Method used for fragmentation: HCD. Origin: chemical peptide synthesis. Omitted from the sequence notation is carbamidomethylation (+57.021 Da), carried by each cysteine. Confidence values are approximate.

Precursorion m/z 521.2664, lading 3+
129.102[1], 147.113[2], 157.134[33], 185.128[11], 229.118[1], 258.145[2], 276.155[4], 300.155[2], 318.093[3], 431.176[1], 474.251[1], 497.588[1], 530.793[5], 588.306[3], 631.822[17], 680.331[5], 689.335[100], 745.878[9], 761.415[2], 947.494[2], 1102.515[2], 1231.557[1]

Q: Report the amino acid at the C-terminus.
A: Residue: lysine (K).

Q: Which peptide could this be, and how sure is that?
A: ALDSDLWSRLEEK
Posterior probability: 0.99

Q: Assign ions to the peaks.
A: y1 at 147.113, y2 at 276.155, y6 at 761.415, y7 at 947.494, y7^2 at 474.251, y8^2 at 530.793, y9^2 at 588.306, y10^2 at 631.822, y11^2 at 689.335, y12^2 at 745.878, y12^3 at 497.588, b2 at 185.128, b3 at 300.155, y1-H2O at 129.102, y2-H2O at 258.145, y11-H2O^2 at 680.331, a2 at 157.134, internal LD at 229.118, internal DSD at 318.093, internal LDSD at 431.176